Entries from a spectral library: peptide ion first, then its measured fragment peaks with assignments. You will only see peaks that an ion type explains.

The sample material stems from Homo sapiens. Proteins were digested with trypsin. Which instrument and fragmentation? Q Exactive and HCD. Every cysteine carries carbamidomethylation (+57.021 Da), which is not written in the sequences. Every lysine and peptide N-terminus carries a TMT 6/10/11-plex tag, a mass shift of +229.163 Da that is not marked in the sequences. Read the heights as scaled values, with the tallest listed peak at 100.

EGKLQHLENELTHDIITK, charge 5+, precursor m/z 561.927
215.140;5 <internal-LT>,
216.099;6 <internal-EN-CO>,
230.171;33 <whole tag>,
239.114;5 <internal-TH>,
244.093;6 <internal-EN>,
251.150;5 <internal-HL>,
253.093;16 <internal-HD>,
354.142;6 <internal-THD>,
376.276;43 <y1>,
384.570;20 <b6³⁺>,
387.250;11 <b3²⁺>,
422.265;7 <b7³⁺>,
443.793;19 <b4²⁺>,
465.280;12 <b8³⁺>,
477.324;73 <y2>,
503.293;26 <b9³⁺>,
507.822;100 <b5²⁺>,
546.308;42 <b10³⁺>,
576.351;46 <b6²⁺>,
584.002;11 <b11³⁺>,
590.409;44 <y3>,
632.895;10 <b7²⁺>,
697.414;9 <b8²⁺>,
701.714;5 <b14³⁺>,
703.494;15 <y4>,
754.436;7 <b9²⁺>,
818.520;10 <y5>,
818.957;10 <b10²⁺>,
875.502;5 <b11²⁺>,
917.021;4 <b12-H2O²⁺>
Confidence: 0.99